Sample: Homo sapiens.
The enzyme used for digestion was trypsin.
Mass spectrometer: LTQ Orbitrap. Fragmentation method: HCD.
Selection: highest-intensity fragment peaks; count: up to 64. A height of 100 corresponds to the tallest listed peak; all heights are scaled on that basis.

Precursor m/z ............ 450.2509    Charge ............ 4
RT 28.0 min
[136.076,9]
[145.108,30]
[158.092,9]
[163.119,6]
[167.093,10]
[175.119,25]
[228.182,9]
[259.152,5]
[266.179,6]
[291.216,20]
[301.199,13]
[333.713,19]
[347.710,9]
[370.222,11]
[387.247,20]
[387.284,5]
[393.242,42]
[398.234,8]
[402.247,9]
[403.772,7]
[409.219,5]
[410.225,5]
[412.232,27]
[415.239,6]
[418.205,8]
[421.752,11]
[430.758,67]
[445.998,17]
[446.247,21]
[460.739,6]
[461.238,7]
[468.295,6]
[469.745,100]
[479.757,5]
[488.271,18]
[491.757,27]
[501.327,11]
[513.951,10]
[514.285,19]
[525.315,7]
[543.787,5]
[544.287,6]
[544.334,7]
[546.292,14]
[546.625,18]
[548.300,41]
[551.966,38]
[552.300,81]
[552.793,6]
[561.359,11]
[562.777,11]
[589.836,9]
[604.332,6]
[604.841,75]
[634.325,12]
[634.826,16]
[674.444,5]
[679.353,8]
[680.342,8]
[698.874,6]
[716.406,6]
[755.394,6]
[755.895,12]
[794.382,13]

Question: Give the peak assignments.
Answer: {"136.076": "imm Y", "145.108": "tag ion", "158.092": "y1-NH3", "175.119": "y1", "259.152": "b1", "266.179": "b2²⁺", "347.710": "b3²⁺", "412.232": "b4²⁺", "421.752": "y5-H2O²⁺", "430.758": "y5²⁺", "445.998": "precursor-NH3⁴⁺", "446.247": "precursor-NH3⁴⁺ iso1", "460.739": "b5-H2O²⁺", "469.745": "b5²⁺", "479.757": "y6-NH3²⁺", "488.271": "y6²⁺", "513.951": "y9³⁺", "514.285": "y9³⁺ iso1", "543.787": "y7-H2O²⁺", "544.287": "y7-H2O²⁺ iso1", "544.334": "y3-NH3", "552.793": "y7²⁺", "561.359": "y3", "562.777": "b6²⁺", "634.325": "y8²⁺", "634.826": "y8²⁺ iso1", "674.444": "y4", "680.342": "internal K(itraq4)YED"}

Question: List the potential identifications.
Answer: (itraq4)-NK(itraq4)YEDE(cam)INK(itraq4)R
Probability: 90%

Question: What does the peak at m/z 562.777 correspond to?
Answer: Peak at m/z 562.777, assigned b6²⁺: the first 6 residues (NKYEDE), charge 2+.